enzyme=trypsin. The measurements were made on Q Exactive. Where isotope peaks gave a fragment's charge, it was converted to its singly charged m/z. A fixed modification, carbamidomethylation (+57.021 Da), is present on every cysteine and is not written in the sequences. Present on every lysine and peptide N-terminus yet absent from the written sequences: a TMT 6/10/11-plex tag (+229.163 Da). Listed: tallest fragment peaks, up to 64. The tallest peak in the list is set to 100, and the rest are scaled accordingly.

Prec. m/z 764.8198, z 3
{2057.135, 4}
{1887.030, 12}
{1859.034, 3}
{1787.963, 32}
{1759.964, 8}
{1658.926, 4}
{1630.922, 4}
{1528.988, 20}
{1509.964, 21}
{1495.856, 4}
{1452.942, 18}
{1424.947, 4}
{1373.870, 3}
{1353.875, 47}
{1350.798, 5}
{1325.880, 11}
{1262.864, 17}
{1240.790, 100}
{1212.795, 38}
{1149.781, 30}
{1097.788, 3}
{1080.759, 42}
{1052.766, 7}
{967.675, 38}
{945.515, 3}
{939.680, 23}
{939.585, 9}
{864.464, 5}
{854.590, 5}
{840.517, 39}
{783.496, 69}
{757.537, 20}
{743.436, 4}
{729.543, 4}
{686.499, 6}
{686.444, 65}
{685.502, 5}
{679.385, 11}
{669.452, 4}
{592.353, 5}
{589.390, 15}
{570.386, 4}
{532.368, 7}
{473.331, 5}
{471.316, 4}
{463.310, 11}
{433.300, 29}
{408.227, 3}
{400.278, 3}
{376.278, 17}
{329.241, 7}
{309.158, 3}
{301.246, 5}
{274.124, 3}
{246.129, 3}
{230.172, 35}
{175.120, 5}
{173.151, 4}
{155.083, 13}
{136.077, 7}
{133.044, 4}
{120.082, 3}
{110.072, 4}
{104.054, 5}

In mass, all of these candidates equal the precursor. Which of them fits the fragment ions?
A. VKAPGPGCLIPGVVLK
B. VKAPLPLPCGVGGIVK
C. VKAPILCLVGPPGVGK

C, i.e. VKAPILCLVGPPGVGK. Ion types: b and y; matched: 5 for A, 6 for B and 18 for C.

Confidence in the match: 0.99
Matched peaks:
  133.044 Imm-C(cam)
  155.083 internal GP
  230.172 whole tag
  246.129 internal LC-CO
  274.124 internal LC
  301.246 a1
  309.158 internal GPPG
  329.241 b1
  376.278 y1
  408.227 internal PPGVG
  433.300 y2
  532.368 y3
  589.390 y4
  686.444 y5
  686.499 b2
  729.543 a3
  757.537 b3
  783.496 y6
  840.517 y7
  854.590 b4
  939.585 y8
  939.680 a5
  967.675 b5
  1052.766 a6
  1080.759 b6
  1212.795 a7
  1240.790 b7
  1325.880 a8
  1353.875 b8
  1424.947 a9
  1452.942 b9
  1509.964 b10